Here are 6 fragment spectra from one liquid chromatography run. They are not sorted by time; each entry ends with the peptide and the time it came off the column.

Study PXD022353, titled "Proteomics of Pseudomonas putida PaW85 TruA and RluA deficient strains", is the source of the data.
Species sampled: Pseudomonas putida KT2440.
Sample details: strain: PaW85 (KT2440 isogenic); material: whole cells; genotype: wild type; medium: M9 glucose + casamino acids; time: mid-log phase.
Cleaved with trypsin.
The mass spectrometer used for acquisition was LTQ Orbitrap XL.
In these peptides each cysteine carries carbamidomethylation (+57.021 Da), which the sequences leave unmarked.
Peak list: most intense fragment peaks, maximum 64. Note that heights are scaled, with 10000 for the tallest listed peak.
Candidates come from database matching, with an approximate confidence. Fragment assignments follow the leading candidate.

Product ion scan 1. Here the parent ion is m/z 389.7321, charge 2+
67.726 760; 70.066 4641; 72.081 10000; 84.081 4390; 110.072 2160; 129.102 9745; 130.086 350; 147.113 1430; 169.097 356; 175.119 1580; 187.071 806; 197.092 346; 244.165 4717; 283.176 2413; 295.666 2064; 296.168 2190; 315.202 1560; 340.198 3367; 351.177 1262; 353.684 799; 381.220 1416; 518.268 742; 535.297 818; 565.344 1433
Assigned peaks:
70.066 Imm-P
72.081 Imm-V
84.081 Imm-K-NH3
110.072 Imm-H
129.102 y1-H2O
130.086 y1-NH3
147.113 y1
169.097 int(AP)
197.092 b2-NH3
244.165 y2
283.176 y5^2
315.202 y3
340.198 y6^2
351.177 b3
381.220 p-NH3^2
518.268 b5-NH3
535.297 b5
565.344 y5
Peptide: VNHLAPK - 99%
Eluted at 28.6 min

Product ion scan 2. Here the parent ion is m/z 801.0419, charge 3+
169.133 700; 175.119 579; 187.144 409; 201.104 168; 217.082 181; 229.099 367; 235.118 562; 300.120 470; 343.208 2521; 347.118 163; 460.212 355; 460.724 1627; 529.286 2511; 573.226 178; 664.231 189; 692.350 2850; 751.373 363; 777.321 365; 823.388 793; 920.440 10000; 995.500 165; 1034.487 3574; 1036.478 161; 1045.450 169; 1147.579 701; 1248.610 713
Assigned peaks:
175.119 y1
201.104 int(PM-CO)
217.082 b2
229.099 int(PM)
300.120 b3-H2O
343.208 y3
347.118 int(CW)
460.724 y7^2
529.286 y4
664.231 b5
692.350 y5
777.321 b6
823.388 y6
920.440 y7
1034.487 y8
1147.579 y9
1248.610 y10
Peptide: DTTCWIYGGVTLNPMYWPAR - 99%
Eluted at 243.3 min

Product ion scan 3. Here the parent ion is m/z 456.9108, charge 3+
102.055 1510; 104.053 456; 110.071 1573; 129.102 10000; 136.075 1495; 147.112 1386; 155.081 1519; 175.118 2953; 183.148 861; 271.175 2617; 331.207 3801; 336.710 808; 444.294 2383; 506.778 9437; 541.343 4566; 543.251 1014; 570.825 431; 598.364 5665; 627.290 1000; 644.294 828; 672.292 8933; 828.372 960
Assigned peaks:
102.055 Imm-E
155.081 int(GP)
175.118 y1
271.175 y5^2
331.207 y3
444.294 y4
541.343 y5
543.251 b5
598.364 y6
644.294 a6
672.292 b6
Peptide: ARADEEVGPIVGR - 99%
Eluted at 71.9 min

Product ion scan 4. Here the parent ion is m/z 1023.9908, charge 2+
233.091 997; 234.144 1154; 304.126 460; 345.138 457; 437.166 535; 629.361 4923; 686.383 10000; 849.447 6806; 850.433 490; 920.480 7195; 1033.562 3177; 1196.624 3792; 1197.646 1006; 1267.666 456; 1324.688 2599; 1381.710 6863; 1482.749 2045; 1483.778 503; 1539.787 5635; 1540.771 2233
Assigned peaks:
233.091 b2-H2O
234.144 y2
304.126 b3-H2O
345.138 int(SADA)
437.166 b4
629.361 y6
686.383 y7
849.447 y8
920.480 y9
1033.562 y10
1196.624 y11
1267.666 y12
1324.688 y13
1381.710 y14
1482.749 y15
1539.787 y16
Peptide: YSADAGTGGAYLAYGPGQISK - 99%
Eluted at 135.6 min

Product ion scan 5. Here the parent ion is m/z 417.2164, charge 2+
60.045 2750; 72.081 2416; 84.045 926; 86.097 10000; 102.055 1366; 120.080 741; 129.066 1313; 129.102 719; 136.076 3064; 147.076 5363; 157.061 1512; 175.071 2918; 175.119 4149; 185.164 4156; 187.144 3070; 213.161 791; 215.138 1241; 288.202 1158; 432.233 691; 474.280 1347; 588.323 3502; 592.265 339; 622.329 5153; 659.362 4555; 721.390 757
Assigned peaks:
60.045 a1
86.097 Imm-L/I
147.076 a2
157.061 b2-H2O
175.071 b2
175.119 y1
288.202 y2
474.280 y3
588.323 y4
659.362 y5
Peptide: SSANWLR - 99%
Eluted at 86.1 min

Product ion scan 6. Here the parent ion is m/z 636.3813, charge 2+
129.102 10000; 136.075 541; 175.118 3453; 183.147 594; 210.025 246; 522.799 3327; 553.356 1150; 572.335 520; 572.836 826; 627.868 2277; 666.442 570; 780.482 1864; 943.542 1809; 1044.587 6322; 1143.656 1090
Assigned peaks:
136.075 Imm-Y
175.118 y1
522.799 y8^2
553.356 y4
572.335 y9^2
627.868 p-NH3^2
666.442 y5
780.482 y6
943.542 y7
1044.587 y8
1143.656 y9
Peptide: KVTYNIHIKR - 99%
Eluted at 51.3 min